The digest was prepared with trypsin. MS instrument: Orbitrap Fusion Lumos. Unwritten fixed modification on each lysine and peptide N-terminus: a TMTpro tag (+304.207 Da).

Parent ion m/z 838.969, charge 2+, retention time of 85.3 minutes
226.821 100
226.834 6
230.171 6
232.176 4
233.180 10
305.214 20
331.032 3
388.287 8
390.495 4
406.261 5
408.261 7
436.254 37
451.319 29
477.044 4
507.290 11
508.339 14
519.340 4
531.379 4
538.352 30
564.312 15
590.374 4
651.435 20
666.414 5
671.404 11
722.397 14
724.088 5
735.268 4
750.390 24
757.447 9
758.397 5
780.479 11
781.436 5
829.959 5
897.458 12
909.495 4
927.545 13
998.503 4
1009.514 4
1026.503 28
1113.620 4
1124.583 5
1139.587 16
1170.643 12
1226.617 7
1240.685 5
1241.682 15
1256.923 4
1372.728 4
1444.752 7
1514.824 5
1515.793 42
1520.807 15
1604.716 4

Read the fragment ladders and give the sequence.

Precursor at m/z 838.969 and 2+, hence neutral mass 1675.923 Da.

y ladder (C-terminus first), start = water + proton (19.018):
y1 451.319: +432.301 = K(+304.21)
y2 538.352: +87.033 = S
y3 651.435: +113.083 = L/I
y4 780.479: +129.044 = E
y5 927.545: +147.066 = F
y6 1113.620: +186.075 = W
y7 1170.643: +57.023 = G
y8 1241.682: +71.039 = A
Subtracting the last y ion from MH+: 435.25 = M with the terminal +304.21

b series, N-terminal residue first, counted from a proton (1.007):
b1 436.254: +435.247 = M with the terminal +304.21
b2 507.290: +71.036 = A
b3 564.312: +57.022 = G
b4 750.390: +186.078 = W
b5 897.458: +147.068 = F
b6 1026.503: +129.045 = E
b7 1139.587: +113.084 = L/I
b8 1226.617: +87.030 = S
Subtracting water and the last b ion from MH+: 432.30 = K(+304.21)

The matching sequence is MAGWFELSK, which has a calculated mass of 1675.925 Da. Caveat: nothing in these steps tells L from I.

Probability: 99%
Peak labels: [(305.214, "cleaved tag"), (408.261, "a1"), (436.254, "b1"), (451.319, "y1"), (507.290, "b2"), (538.352, "y2"), (564.312, "b3"), (651.435, "y3"), (722.397, "a4"), (750.390, "b4"), (780.479, "y4"), (829.959, "parent-H2O++"), (897.458, "b5"), (927.545, "y5"), (998.503, "a6"), (1026.503, "b6"), (1113.620, "y6"), (1139.587, "b7"), (1170.643, "y7"), (1226.617, "b8"), (1241.682, "y8")]